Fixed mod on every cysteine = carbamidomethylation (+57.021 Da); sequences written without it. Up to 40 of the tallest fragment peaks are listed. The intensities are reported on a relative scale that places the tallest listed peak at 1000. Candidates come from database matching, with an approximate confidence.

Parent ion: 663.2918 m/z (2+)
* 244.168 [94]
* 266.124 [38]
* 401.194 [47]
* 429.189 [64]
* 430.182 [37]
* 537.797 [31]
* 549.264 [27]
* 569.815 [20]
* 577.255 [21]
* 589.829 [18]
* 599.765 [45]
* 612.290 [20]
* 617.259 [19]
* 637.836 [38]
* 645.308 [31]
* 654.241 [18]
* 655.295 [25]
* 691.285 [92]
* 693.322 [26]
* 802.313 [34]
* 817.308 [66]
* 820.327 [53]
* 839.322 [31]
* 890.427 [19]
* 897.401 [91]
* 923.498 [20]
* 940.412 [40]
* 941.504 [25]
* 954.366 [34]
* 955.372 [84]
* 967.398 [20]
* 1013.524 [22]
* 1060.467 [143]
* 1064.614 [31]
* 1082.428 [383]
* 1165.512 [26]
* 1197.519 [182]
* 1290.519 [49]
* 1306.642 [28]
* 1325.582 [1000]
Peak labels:
| m/z | ion |
|---|---|
| 244.168 | y2 +PK |
| 897.401 | y7 |
| 1060.467 | y8 +Y |
| 1197.519 | y9 +H |
| 266.124 | b3 +GAH |
| 429.189 | b4 +Y |
| 691.285 | b6 +FD |
| 820.327 | b7 +E |
| 967.398 | b8 +F |
| 1082.428 | b9 +D |
| 802.313 | b7-H2O |
| 401.194 | a4 |
| 1325.582 | prec |
Proposed peptide: GAHYFDEFDPK
Estimated confidence: 99%
Molecular formula: C62H80N14O19
Precursor mass error: -2.5 ppm
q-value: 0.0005
Neutral mass: 1324.569 Da

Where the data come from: The sample was sourced from Phytophthora nicotianae. Sample conditions: material: zoospore cell body membrane fraction; time: zoospore stage; medium: V8 liquid medium, then 2% water agar for 7 days, zoospores released in water; extract: membrane-enriched (Mem-PER), SDS-PAGE gel band in-gel tryptic digest. Proteins were proteolysed with trypsin. Mass spectrometer: timsTOF Pro.